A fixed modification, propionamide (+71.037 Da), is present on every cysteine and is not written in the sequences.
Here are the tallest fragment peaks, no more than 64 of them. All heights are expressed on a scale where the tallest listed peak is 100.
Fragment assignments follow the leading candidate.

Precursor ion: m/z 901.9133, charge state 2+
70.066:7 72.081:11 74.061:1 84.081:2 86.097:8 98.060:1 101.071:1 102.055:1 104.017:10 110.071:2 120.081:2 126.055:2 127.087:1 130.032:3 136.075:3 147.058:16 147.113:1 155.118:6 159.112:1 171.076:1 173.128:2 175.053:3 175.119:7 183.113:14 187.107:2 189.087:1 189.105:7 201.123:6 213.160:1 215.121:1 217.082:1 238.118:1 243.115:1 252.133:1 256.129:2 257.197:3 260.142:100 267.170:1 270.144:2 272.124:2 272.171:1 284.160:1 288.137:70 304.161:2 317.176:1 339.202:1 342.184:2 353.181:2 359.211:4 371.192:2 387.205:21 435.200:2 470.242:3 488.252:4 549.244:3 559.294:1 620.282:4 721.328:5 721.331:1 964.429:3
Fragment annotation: 175.119 -> y1 | 304.161 -> y2 | 435.200 -> y3 | 549.244 -> y4 | 620.282 -> y5 | 721.331 -> y6 | 964.429 -> y8 | 288.137 -> b2 | 387.205 -> b3 | 488.252 -> b4 | 470.242 -> b4-18 | 147.058 -> a1 | 260.142 -> a2 | 359.211 -> a3 | 171.076 -> TS-18 internal | 173.128 -> VT-28 internal | 183.113 -> VT-18 internal | 189.087 -> TS internal | 201.123 -> VT internal | 213.160 -> IV internal | 72.081 -> imm. V | 74.061 -> imm. T | 86.097 -> imm. L/I | 102.055 -> imm. E | 136.075 -> imm. Y
Best hit: CIVTSTYGWTANMER
Estimated probability: 99%
Monoisotopic mass: 1801.8127 Da
Cleavages seen: 10 of 14
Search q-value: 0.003
Specificity: one end was not made by the enzyme

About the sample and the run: Organism of origin: Homo sapiens. Digest: trypsin. The instrument used was Q Exactive.